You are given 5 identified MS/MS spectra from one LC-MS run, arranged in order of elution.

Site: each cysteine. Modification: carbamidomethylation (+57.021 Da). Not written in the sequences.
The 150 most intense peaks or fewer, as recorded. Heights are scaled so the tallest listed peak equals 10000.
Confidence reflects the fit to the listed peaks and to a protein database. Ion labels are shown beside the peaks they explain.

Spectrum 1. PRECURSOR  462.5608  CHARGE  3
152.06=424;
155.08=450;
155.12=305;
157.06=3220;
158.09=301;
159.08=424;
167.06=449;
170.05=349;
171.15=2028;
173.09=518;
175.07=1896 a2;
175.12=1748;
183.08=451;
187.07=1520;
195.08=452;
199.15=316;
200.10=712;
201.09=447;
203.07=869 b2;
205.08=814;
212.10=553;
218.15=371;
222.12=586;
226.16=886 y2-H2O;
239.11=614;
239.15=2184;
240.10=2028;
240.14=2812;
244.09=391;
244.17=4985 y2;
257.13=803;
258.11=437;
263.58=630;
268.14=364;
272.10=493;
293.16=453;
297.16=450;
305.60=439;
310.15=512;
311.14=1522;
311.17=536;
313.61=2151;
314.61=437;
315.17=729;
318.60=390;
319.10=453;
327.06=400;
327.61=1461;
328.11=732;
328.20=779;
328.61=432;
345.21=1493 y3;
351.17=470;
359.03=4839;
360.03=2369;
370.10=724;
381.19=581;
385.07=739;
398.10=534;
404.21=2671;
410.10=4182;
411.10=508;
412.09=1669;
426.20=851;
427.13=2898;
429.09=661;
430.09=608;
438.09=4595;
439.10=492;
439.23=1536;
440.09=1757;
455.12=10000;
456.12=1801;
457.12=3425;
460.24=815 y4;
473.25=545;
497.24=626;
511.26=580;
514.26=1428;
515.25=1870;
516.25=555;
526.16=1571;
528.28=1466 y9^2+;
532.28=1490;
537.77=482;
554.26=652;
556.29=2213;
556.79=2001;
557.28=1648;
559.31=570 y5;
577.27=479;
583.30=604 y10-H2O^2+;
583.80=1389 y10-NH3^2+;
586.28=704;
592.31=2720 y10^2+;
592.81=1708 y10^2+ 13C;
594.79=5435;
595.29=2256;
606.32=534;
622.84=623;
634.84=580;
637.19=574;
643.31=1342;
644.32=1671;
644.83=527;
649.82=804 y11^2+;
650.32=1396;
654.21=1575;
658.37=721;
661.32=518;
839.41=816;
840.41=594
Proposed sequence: SDQRPENVDTPK, probability 90%

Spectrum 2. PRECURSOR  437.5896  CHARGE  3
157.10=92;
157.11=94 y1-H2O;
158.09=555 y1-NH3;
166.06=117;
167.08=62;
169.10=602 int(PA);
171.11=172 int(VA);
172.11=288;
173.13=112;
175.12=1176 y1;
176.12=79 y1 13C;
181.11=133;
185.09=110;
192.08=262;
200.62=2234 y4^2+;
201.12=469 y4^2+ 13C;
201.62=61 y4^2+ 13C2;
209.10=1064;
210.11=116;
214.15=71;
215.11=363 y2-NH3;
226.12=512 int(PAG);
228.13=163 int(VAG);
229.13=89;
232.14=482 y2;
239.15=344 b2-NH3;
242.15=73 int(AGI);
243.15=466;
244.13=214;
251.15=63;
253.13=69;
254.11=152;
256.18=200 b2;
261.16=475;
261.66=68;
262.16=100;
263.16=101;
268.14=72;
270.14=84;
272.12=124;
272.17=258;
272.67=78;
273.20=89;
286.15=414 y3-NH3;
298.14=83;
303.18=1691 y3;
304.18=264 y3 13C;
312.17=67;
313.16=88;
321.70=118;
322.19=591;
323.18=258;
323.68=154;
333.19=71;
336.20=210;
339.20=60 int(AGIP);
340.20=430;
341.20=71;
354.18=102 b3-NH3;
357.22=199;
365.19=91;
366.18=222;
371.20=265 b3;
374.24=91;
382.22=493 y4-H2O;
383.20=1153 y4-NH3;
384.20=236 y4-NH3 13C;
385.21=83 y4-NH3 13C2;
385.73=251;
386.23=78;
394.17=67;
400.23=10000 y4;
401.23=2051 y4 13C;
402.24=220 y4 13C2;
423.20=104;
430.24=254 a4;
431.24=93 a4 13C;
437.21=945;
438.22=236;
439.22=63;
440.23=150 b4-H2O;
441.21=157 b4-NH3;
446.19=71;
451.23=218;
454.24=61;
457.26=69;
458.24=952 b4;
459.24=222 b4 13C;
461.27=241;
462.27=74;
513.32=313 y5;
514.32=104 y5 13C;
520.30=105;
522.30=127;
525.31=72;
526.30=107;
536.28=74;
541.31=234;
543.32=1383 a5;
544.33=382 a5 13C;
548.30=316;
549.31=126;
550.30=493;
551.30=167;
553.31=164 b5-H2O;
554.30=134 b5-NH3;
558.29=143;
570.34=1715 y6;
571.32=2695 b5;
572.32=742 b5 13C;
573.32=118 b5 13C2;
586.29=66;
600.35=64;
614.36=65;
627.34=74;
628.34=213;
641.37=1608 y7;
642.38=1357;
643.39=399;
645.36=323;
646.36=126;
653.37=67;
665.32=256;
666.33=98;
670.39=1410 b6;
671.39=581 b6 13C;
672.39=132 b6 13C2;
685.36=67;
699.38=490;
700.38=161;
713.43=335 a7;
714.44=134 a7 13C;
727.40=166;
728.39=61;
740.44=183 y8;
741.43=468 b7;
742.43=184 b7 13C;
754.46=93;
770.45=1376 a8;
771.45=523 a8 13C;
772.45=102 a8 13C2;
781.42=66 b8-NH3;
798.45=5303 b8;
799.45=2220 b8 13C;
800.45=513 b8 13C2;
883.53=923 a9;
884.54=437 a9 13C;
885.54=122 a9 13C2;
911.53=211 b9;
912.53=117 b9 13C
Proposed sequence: VRDSIVAGIPAGR, probability 99%

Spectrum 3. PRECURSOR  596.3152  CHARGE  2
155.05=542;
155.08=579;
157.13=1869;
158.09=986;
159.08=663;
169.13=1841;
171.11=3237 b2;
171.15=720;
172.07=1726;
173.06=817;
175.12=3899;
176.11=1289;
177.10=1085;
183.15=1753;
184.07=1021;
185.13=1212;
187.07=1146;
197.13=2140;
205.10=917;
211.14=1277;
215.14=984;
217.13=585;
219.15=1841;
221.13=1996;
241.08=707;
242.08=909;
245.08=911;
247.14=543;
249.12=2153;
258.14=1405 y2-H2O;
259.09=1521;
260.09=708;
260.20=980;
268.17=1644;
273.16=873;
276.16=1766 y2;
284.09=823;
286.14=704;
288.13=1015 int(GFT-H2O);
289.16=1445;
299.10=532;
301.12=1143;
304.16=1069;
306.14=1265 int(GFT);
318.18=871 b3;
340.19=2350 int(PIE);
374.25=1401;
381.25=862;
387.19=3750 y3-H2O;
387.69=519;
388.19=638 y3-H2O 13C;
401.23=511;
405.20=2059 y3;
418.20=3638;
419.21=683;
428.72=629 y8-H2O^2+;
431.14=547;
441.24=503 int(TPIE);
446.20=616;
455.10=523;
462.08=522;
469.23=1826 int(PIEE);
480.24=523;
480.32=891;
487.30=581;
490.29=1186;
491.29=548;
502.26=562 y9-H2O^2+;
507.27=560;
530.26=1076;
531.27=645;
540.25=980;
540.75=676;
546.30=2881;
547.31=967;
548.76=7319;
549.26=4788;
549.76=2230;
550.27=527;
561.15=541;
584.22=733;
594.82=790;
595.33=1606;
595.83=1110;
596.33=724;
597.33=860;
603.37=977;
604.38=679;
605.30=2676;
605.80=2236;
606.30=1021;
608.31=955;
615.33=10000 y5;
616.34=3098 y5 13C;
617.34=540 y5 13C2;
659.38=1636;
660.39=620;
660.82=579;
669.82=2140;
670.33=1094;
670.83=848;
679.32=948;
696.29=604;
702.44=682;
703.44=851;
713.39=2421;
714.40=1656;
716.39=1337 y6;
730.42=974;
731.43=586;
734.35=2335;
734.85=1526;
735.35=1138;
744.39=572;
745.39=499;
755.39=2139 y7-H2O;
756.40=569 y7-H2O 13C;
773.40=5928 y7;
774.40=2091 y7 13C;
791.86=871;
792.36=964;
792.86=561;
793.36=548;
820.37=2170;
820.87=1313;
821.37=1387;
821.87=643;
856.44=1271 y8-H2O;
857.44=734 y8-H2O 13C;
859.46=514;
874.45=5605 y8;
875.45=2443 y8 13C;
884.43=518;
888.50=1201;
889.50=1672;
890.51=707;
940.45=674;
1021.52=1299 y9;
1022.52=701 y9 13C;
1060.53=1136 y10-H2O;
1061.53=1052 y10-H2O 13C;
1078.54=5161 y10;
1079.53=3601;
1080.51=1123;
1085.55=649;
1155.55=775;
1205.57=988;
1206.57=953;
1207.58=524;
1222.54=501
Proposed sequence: IGFTGTPIEEK, probability 99%

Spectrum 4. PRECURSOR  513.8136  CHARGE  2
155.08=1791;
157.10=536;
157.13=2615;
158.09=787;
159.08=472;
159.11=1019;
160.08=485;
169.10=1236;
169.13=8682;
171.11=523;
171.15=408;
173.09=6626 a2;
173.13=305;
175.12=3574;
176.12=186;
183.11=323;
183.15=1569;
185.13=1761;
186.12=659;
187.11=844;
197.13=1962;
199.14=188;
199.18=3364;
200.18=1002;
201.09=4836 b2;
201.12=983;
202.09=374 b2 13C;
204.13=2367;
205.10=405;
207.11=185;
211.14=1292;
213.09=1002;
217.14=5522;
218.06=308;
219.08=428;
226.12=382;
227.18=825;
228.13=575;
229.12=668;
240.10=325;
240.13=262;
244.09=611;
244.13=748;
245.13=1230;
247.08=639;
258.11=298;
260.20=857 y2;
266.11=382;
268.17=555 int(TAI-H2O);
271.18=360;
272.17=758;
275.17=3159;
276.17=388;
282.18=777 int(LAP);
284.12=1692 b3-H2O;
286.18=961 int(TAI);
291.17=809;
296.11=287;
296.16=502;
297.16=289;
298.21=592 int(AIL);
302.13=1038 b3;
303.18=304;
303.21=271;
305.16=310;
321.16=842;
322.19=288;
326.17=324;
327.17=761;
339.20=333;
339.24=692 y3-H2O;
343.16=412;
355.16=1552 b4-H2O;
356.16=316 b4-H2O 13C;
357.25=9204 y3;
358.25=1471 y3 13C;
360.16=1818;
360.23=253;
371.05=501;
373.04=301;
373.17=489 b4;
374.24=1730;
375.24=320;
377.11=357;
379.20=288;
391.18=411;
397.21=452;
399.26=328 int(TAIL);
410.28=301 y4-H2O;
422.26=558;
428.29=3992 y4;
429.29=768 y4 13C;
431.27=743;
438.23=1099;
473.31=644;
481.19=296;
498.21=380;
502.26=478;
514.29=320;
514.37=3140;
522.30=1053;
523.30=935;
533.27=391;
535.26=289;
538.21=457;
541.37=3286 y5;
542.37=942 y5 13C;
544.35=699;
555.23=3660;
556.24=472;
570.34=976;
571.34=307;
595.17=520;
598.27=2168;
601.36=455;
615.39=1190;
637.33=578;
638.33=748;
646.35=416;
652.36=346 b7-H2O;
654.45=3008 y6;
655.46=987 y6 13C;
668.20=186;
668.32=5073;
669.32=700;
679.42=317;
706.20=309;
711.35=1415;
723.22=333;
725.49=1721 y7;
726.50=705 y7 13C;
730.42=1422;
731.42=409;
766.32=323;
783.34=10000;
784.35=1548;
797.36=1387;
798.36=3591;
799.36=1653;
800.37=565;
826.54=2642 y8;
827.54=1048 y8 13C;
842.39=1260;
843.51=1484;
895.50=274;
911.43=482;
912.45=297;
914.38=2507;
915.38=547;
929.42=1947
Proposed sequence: AETAILAPLK, probability 99%
Further peaks fit a co-eluting peptide: LMDLGCYR (2+), giving 175.12 y1, 245.13 b2, 360.16 b3, 498.21 y3, 555.23 y4, 668.32 y5, 783.34 y6, 914.38 y7

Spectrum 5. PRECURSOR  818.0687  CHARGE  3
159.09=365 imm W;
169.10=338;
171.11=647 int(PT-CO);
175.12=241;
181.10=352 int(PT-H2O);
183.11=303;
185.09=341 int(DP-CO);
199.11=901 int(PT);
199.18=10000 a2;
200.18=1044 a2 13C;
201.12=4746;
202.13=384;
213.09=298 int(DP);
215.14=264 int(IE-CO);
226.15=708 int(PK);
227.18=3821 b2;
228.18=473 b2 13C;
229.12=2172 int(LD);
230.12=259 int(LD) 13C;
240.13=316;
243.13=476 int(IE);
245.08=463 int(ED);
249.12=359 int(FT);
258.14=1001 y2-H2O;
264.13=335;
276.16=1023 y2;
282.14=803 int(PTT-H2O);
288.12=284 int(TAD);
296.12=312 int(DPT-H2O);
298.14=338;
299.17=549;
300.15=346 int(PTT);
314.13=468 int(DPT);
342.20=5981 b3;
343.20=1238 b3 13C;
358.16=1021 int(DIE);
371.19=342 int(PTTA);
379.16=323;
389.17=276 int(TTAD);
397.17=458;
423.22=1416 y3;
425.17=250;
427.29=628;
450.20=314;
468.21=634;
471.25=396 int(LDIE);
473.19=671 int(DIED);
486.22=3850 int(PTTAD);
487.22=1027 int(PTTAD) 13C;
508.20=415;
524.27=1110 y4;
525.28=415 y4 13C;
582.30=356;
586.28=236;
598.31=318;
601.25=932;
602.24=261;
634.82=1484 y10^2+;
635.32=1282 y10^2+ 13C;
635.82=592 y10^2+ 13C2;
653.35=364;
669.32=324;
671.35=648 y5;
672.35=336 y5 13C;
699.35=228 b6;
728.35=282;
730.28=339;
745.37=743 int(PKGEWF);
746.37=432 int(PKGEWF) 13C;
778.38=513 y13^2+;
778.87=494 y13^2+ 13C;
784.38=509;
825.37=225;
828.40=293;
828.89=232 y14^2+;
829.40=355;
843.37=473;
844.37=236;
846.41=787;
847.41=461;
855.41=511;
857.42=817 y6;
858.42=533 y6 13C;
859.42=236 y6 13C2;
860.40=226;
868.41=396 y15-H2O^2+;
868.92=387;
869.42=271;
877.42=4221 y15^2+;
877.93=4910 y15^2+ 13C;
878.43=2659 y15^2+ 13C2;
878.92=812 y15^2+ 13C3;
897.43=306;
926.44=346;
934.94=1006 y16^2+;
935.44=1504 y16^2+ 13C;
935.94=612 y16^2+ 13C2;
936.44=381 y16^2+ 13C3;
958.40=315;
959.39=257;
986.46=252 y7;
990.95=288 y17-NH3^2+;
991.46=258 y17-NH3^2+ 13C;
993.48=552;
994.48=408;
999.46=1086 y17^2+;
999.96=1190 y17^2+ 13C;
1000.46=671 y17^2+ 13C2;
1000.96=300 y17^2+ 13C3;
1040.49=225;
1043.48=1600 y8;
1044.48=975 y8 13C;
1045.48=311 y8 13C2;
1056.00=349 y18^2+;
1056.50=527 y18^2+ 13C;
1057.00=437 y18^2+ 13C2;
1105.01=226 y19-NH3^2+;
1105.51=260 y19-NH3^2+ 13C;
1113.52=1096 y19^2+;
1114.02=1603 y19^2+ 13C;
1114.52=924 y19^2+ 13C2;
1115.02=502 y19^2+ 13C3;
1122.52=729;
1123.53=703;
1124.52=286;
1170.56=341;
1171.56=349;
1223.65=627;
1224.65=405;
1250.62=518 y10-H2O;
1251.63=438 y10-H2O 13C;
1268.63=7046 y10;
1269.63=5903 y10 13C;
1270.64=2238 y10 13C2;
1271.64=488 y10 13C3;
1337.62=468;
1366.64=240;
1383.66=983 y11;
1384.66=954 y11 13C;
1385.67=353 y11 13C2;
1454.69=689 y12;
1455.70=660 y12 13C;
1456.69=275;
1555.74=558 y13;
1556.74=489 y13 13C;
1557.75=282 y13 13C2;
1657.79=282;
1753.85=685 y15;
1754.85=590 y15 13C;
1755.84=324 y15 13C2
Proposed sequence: LLDIEDPTTADPKGEWFTFEK, probability 99%
Further peaks fit a co-eluting peptide: LSNGFNVLHPMGFDAFGMPAENAAMASGGHPK (4+), giving 201.12 b2, 582.30 y6, 784.38 y8, 855.41 y9, 1040.49 y11, 1337.62 y14

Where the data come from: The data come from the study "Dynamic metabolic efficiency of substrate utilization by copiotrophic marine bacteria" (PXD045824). The study covers Alteromonas macleodii and Ruegeria pomeroyi DSS-3. The sample was digested using trypsin. Instrument | Orbitrap Fusion.